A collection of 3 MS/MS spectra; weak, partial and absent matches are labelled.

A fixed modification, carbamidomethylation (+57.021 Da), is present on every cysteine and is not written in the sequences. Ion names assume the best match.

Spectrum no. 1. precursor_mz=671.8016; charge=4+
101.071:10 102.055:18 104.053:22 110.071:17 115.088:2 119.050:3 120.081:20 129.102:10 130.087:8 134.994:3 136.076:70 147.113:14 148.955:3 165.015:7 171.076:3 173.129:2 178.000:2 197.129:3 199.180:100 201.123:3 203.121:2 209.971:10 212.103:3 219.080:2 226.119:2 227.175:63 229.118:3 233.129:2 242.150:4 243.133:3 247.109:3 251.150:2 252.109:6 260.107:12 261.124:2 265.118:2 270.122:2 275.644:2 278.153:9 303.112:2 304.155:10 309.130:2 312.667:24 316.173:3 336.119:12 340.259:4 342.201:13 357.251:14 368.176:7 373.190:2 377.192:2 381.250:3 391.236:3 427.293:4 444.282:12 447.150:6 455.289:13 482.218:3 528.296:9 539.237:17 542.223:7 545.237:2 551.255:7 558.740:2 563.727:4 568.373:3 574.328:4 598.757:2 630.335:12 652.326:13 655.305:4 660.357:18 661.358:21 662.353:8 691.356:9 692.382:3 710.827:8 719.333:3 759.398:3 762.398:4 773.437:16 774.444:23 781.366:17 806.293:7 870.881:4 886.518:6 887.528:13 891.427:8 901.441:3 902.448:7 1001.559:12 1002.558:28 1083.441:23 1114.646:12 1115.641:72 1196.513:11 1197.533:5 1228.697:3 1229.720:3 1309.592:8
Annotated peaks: 101.071 -> imm. Q; 102.055 -> imm. E; 104.053 -> imm. M; 110.071 -> imm. H; 129.102 -> y1-H2O; 130.087 -> y1-NH3; 136.076 -> imm. Y; 147.113 -> y1; 203.121 -> a2; 261.124 -> y2-NH3; 270.122 -> b5(2+); 278.153 -> y2; 309.130 -> int. HNG; 336.119 -> int. YGD; 368.176 -> b3; 391.236 -> y3; 482.218 -> b4; 539.237 -> b5; 558.740 -> b10(2+); 652.326 -> b6; 781.366 -> b7; 870.881 -> y14(2+)
ID: MVHNGIEYGDM[+15.9949]QLICEAYH[+15.9949]LMK - 0.45; else M[+15.9949]VHNGIEYGDM[+15.9949]QLICEAYHLMK - 0.20; else MVHNGIEYGDM[+15.9949]QLICEAYHLM[+15.9949]K - 0.15; else MVHNGIEYGDMQLICEAYH[+15.9949]LM[+15.9949]K - 0.05
Same sequence; the site is what is uncertain.
Source protein: 6-phosphogluconate dehydrogenase, decarboxylating (PGD, P52209) | Organism: Homo sapiens
Probable second peptide in the scan: IILDLISESPIK (2+, m/z 670.91): 227.175 -> b2; 340.259 -> b3; 357.251 -> y3; 444.282 -> y4; 455.289 -> b4; 568.373 -> b5; 660.357 -> y6; 773.437 -> y7; 886.518 -> y8

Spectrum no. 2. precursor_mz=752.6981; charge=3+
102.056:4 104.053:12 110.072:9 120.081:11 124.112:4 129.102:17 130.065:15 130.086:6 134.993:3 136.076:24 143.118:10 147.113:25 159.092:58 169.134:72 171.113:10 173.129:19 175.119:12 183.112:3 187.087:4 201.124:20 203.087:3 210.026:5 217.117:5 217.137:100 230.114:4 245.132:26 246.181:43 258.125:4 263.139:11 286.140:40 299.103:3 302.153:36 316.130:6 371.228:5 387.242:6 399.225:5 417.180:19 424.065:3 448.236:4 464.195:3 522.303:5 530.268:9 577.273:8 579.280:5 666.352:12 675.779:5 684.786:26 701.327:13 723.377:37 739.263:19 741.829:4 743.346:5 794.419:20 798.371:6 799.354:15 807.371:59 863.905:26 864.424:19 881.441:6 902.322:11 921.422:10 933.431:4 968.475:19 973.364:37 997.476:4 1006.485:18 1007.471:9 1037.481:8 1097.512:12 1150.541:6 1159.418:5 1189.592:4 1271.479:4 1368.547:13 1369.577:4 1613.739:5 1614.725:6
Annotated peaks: 104.053 -> imm. M; 110.072 -> imm. H; 129.102 -> y1-H2O; 130.086 -> y1-NH3; 136.076 -> imm. Y; 143.118 -> int. GL-CO; 147.113 -> y1; 171.113 -> int. GL; 217.137 -> a2; 245.132 -> b2; 246.181 -> y2; 286.140 -> int. GLD; 302.153 -> b3; 399.225 -> int. GLDL; 417.180 -> int. MGLD; 448.236 -> y4; 530.268 -> b5; 577.273 -> int. PDGGHL; 579.280 -> y5; 701.327 -> y13(2+); 798.371 -> y15-H2O(2+); 799.354 -> y7; 807.371 -> y15(2+); 863.905 -> y16(2+); 921.422 -> y17(2+); 997.476 -> y19-H2O(2+); 1006.485 -> y19(2+); 1037.481 -> y9; 1150.541 -> y10; 1613.739 -> y15
ID: IMGLDLPDGGHLTHGYMSDVK - 0.99
PTMs: none | Precursor mass error: +0.4 ppm | Intensity explained: 50% | Source protein: Serine hydroxymethyltransferase, mitochondrial (SHMT2, P34897) | Organism: Homo sapiens | Order not fixed by the main ion series: I1-M2, P7-D8, G9-H11, T13-H14, G15-Y16, S18-D19

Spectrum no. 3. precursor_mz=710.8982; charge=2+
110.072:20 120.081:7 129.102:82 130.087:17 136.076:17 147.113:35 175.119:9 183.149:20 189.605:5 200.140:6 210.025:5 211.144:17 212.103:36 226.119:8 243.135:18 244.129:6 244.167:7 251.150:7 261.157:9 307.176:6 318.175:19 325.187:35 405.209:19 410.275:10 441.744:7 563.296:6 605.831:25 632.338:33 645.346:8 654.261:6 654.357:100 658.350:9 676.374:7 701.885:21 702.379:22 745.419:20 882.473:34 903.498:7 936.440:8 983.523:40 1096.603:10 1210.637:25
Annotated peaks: 110.072 -> imm. H; 129.102 -> y1-H2O; 130.087 -> y1-NH3; 147.113 -> y1; 183.149 -> a2; 211.144 -> b2; 212.103 -> int. PN; 244.129 -> y2-NH3; 251.150 -> int. HL; 261.157 -> y2; 307.176 -> b3-H2O; 318.175 -> y3; 325.187 -> b3; 405.209 -> y4; 441.744 -> y8(2+); 563.296 -> int. PNLTH; 605.831 -> y11(2+); 632.338 -> y6; 645.346 -> y12-H2O(2+); 654.357 -> y12(2+); 676.374 -> b6; 701.885 -> precursor-H2O(2+); 702.379 -> precursor-NH3(2+); 745.419 -> y7; 882.473 -> y8; 903.498 -> b8; 983.523 -> y9; 1096.603 -> y10; 1210.637 -> y11
ID: LPNLTHLNLSGNK - 0.99
PTMs: none | Precursor mass error: -1.1 ppm | Intensity explained: 86% | Source protein: Acidic leucine-rich nuclear phosphoprotein 32 family member B (ANP32B, Q92688) | Organism: Homo sapiens | Order not fixed by the main ion series: none

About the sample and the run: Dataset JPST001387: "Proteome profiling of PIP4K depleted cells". Material from Homo sapiens was analysed. Proteins were proteolysed with trypsin. Instrument: Q Exactive.